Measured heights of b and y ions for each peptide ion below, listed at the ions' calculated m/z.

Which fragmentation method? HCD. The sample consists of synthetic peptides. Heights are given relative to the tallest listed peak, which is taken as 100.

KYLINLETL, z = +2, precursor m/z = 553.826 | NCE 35
233.150 ... 100 y2
132.102 ... 54 y1
745.461 ... 36 b6
632.377 ... 34 b5
874.503 ... 31 b7
518.334 ... 28 b4
405.250 ... 22 b3
975.551 ... 10 b8
292.166 ... 7 b2
488.279 ... 6 b8^2+
316.692 ... 3 b5^2+
362.192 ... 2 y3
373.234 ... 2 b6^2+

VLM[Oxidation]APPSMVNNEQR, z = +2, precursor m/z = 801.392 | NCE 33
586.280 ... 100 y10^2+
1171.552 ... 83 y10
360.195 ... 32 b3
1074.500 ... 28 y9
1242.590 ... 21 y11
537.753 ... 14 y9^2+
213.160 ... 12 b2
303.178 ... 9 y2
660.306 ... 8 y5
759.374 ... 7 y6
977.447 ... 7 y8
431.232 ... 6 b4
175.119 ... 5 y1
890.415 ... 5 y7
546.263 ... 3 y4
432.220 ... 2 y3
1389.625 ... 2 y12
528.285 ... 2 b5
621.798 ... 1 y11^2+
942.479 ... 1 b9
695.316 ... 1 y12^2+

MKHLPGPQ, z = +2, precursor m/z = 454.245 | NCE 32
398.203 ... 100 y4
244.129 ... 97 y2
510.286 ... 44 b4
147.076 ... 37 y1
301.151 ... 32 y3
664.360 ... 27 b6
511.287 ... 24 y5
397.202 ... 21 b3
260.143 ... 14 b2
648.346 ... 11 y6
381.210 ... 10 b7^2+
776.441 ... 9 y7
607.338 ... 7 b5
388.724 ... 5 y7^2+
304.173 ... 4 b5^2+
332.684 ... 2 b6^2+

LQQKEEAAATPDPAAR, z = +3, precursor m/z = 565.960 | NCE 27
626.326 ... 100 y6
414.246 ... 60 y4
313.666 ... 51 y6^2+
449.735 ... 20 b8^2+
727.373 ... 17 y7
485.254 ... 16 b9^2+
364.190 ... 16 y7^2+
242.150 ... 15 b2
969.500 ... 14 b9
898.463 ... 12 b8
798.410 ... 11 y8
535.777 ... 11 b10^2+
529.273 ... 8 y5
1070.548 ... 8 b10
827.426 ... 8 b7
370.208 ... 4 b3
756.389 ... 3 b6
207.627 ... 3 y4^2+
727.865 ... 3 y14^2+
869.448 ... 3 y9
175.119 ... 2 y1
378.698 ... 1 b6^2+
498.303 ... 1 b4
663.836 ... 1 y13^2+
940.485 ... 1 y10
317.193 ... 1 y3
791.895 ... 1 y15^2+
584.304 ... 1 b11^2+
246.156 ... 1 y2

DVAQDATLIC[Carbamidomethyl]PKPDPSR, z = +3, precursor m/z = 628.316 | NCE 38
359.204 ... 100 y3
215.103 ... 38 b2
796.431 ... 37 y7
956.462 ... 25 y8
571.283 ... 20 y5
1069.546 ... 13 y9
175.119 ... 13 y1
478.735 ... 11 y8^2+
286.140 ... 8 b3
286.145 ... 8 y5^2+
735.375 ... 7 y13^2+
642.342 ... 6 y11^2+
535.277 ... 6 y9^2+
591.819 ... 5 y10^2+
1182.630 ... 4 y10
677.861 ... 4 y12^2+
699.378 ... 3 y6
398.719 ... 2 y7^2+
1283.678 ... 2 y11
834.922 ... 1 y15^2+
350.193 ... 1 y6^2+
1469.742 ... 1 y13
414.198 ... 1 b4
1354.715 ... 1 y12
262.151 ... 1 y2
799.404 ... 1 y14^2+

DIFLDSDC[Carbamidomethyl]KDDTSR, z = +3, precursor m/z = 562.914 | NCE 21
729.812 ... 100 y12^2+
656.278 ... 25 y11^2+
599.736 ... 15 y10^2+
229.118 ... 13 b2
376.187 ... 5 b3
542.222 ... 3 y9^2+
441.193 ... 2 y7^2+
489.271 ... 1 b4
363.199 ... 1 y3
498.706 ... 1 y8^2+
881.378 ... 1 y7
593.253 ... 1 y5
478.226 ... 1 y4
1198.464 ... 1 y10
361.177 ... 1 y6^2+

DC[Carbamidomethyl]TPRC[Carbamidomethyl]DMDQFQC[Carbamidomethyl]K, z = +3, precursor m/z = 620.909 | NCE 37
307.143 ... 100 y2
742.808 ... 59 y11^2+
276.065 ... 43 b2
582.270 ... 42 y4
147.113 ... 34 y1
793.331 ... 27 y12^2+
905.324 ... 26 b7
825.356 ... 24 y6
630.266 ... 22 b5
710.329 ... 20 y5
435.202 ... 19 y3
694.281 ... 13 y10^2+
790.297 ... 5 b6
395.652 ... 4 b6^2+
1036.365 ... 4 b8

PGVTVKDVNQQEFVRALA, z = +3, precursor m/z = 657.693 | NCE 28
805.457 ... 100 y7
676.414 ... 84 y6
937.510 ... 66 y17^2+
859.465 ... 61 y15^2+
933.515 ... 58 y8
155.081 ... 58 b2
254.150 ... 44 b3
648.333 ... 41 b12^2+
519.783 ... 36 b10^2+
430.277 ... 32 y4
529.346 ... 29 y5
759.407 ... 28 y13^2+
583.812 ... 28 b11^2+
884.971 ... 26 b16^2+
908.999 ... 24 y16^2+
910.499 ... 24 b9
454.266 ... 22 b5
355.198 ... 15 b4
1038.558 ... 14 b10
808.941 ... 14 y14^2+
796.456 ... 14 b8
203.139 ... 13 y2
941.513 ... 11 b17^2+
1061.574 ... 10 y9
697.388 ... 9 b7
849.452 ... 8 b15^2+
455.753 ... 8 b9^2+
582.361 ... 7 b6
467.261 ... 7 y8^2+
531.291 ... 7 y9^2+
1175.617 ... 6 y10
721.867 ... 6 b13^2+
1389.712 ... 5 y12
398.732 ... 4 b8^2+
588.312 ... 4 y10^2+
771.402 ... 4 b14^2+
1274.685 ... 4 y11
338.711 ... 4 y6^2+
349.198 ... 2 b7^2+
274.176 ... 2 y3

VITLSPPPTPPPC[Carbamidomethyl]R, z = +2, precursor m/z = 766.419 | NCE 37
1018.514 ... 100 y9
461.234 ... 57 y8^2+
626.308 ... 48 y5
824.408 ... 41 y7
921.461 ... 36 y8
1105.546 ... 28 y10
213.160 ... 21 b2
509.761 ... 21 y9^2+
314.207 ... 17 b3
529.255 ... 8 y4
412.708 ... 7 y7^2+
1319.678 ... 6 y12
175.119 ... 5 y1
727.356 ... 5 y6
1218.630 ... 4 y11
432.202 ... 2 y3

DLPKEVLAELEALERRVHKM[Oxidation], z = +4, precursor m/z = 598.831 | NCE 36
799.428 ... 100 y13^2+
229.118 ... 90 b2
699.388 ... 88 y11^2+
722.068 ... 82 y18^3+
642.846 ... 82 y10^2+
763.909 ... 74 y12^2+
454.266 ... 68 b4
682.377 ... 67 b6
578.324 ... 49 y9^2+
466.594 ... 46 y11^3+
533.287 ... 42 y13^3+
421.743 ... 39 y6^2+
166.053 ... 39 y1
583.309 ... 35 b5
970.025 ... 34 y16^2+
700.392 ... 32 b18^3+
855.970 ... 31 y14^2+
689.717 ... 30 y17^3+
281.497 ... 25 y6^3+
509.608 ... 20 y12^3+
542.806 ... 18 y8^2+
905.504 ... 17 y15^2+
795.461 ... 15 b7
294.148 ... 14 y2
570.982 ... 14 y14^3+
385.885 ... 13 y9^3+
428.900 ... 10 y10^3+
398.234 ... 8 b7^2+
971.520 ... 7 y7
866.498 ... 6 b8
647.019 ... 6 y16^3+
743.090 ... 6 b19^3+
433.753 ... 5 b8^2+
326.171 ... 4 b3
341.692 ... 4 b6^2+
431.207 ... 4 y3
604.005 ... 3 y15^3+
292.158 ... 3 b5^2+
486.264 ... 3 y7^2+
530.276 ... 2 y4
554.816 ... 2 b10^2+
995.541 ... 2 b9
686.377 ... 2 y5
619.337 ... 1 b11^2+
711.398 ... 1 b13^2+
842.478 ... 1 y6
654.856 ... 1 b12^2+
343.692 ... 1 y5^2+
227.637 ... 1 b4^2+

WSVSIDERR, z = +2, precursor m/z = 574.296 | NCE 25
460.263 ... 100 y3
331.220 ... 77 y2
175.119 ... 43 y1
688.330 ... 40 b6
437.741 ... 34 y7^2+
481.257 ... 31 y8^2+
274.119 ... 27 b2
973.474 ... 26 b8
575.290 ... 20 y4
775.406 ... 19 y6
388.206 ... 16 y6^2+
817.373 ... 13 b7
460.219 ... 8 b4
874.474 ... 8 y7
373.187 ... 7 b3
961.506 ... 6 y8
573.303 ... 2 b5
344.690 ... 2 y5^2+
288.148 ... 2 y4^2+

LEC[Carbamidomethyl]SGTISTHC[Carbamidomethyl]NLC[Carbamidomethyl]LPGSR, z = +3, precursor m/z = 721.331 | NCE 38
416.225 ... 100 y4
1076.498 ... 56 y9
689.340 ... 36 y6
243.134 ... 36 b2
916.467 ... 33 y8
1213.557 ... 30 y10
607.282 ... 26 y10^2+
1401.636 ... 24 y12
529.309 ... 22 y5
175.119 ... 15 y1
802.424 ... 15 y7
1314.604 ... 15 y11
701.322 ... 12 y12^2+
880.414 ... 9 y16^2+
757.864 ... 8 y13^2+
960.430 ... 7 y17^2+
836.898 ... 7 y15^2+
403.165 ... 7 b3
657.806 ... 7 y11^2+
319.172 ... 7 y3
808.388 ... 4 y14^2+
1514.720 ... 3 y13
262.151 ... 2 y2
208.616 ... 1 y4^2+
490.197 ... 1 b4
538.752 ... 1 y9^2+

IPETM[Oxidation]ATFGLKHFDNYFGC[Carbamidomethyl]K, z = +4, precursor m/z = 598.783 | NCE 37
364.165 ... 100 y3
511.233 ... 83 y4
307.143 ... 50 y2
147.113 ... 48 y1
1050.435 ... 42 y8
743.351 ... 39 y12^2+
816.885 ... 37 y13^2+
594.251 ... 35 y9^2+
903.367 ... 35 y7
1187.494 ... 33 y9
788.340 ... 31 y6
674.297 ... 23 y5
211.144 ... 19 b2
867.409 ... 18 y14^2+
659.307 ... 17 b6
902.927 ... 16 y15^2+
658.298 ... 15 y10^2+
588.270 ... 14 b5
441.234 ... 10 b4
1485.694 ... 7 y12
1315.589 ... 7 y10
340.187 ... 6 b3